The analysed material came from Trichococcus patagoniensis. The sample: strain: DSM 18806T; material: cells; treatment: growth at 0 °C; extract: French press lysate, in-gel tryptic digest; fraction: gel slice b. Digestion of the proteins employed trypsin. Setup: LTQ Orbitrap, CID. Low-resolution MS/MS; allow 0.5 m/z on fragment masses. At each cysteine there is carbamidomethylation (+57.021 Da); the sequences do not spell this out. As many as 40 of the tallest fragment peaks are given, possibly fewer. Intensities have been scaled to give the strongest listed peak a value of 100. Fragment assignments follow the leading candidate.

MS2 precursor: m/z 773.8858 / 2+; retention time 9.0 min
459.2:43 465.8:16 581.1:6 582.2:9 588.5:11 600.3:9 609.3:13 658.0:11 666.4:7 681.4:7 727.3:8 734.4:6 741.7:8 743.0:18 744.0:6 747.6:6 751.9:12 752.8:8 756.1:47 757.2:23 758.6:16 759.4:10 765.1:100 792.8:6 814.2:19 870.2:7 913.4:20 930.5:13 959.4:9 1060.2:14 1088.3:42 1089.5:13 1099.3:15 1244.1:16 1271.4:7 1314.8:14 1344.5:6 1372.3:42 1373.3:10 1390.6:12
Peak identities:
parent-H2O²⁺: 765.1
y4: 459.2
b13: 1372.3
b10: 1088.3
y8-NH3: 913.4
y8²⁺: 465.8
y11²⁺: 609.3
y8: 930.5
b13 M+1: 1373.3
b6-NH3 or y11-H2O²⁺: 600.3
b9: 959.4
y6-NH3: 727.3
y12²⁺: 666.4
a13: 1344.5
Candidate peptides:
#1 SQNTGEVSREGVQR: 0.99
Molecular formula: C60H103N23O25
Theoretical neutral mass: 1545.7495 Da
Precursor mass error: +4.8 ppm
Explained intensity: 51%
Cleavages seen: 6 of 13
Protein match: ATP-dependent protease ATPase subunit HslU (hslU, A0A2T5IKV0)
Residues: 292-305
Taxon: Trichococcus patagoniensis
Stretches of unproven order: S1-Q2, T4-E6, V7-R9, G11-Q13